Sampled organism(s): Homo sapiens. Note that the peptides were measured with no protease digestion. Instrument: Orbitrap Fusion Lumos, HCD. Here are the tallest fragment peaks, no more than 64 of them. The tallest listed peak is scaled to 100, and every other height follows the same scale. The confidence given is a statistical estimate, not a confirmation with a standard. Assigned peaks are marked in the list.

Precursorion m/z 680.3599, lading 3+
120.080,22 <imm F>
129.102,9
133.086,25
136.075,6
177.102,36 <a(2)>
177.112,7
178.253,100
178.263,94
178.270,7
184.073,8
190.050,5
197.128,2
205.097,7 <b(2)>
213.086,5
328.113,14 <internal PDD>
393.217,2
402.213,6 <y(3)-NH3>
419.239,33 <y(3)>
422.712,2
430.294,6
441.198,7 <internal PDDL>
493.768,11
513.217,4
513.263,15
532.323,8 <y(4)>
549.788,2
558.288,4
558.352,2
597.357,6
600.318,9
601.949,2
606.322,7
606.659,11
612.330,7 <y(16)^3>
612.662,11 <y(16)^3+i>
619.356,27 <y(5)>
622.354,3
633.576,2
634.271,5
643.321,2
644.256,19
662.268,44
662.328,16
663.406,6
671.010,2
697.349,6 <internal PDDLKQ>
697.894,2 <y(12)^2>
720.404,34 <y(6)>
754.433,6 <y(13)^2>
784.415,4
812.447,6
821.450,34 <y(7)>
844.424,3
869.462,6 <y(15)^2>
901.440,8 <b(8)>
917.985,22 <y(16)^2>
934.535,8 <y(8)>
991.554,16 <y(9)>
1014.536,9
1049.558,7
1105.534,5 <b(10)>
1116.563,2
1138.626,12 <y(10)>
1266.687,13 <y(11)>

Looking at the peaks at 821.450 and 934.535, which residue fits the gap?
That is a gap of 113.085, so it matches leucine or isoleucine (L/I) (residue mass 113.084).

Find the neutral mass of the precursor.
2038.058 Da, the result of (m/z minus 1.00728) times 3.

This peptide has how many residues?
The peptide has 18 residues.

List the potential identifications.
GFPDDLKQFGLTTSIPFR (prob. 99%)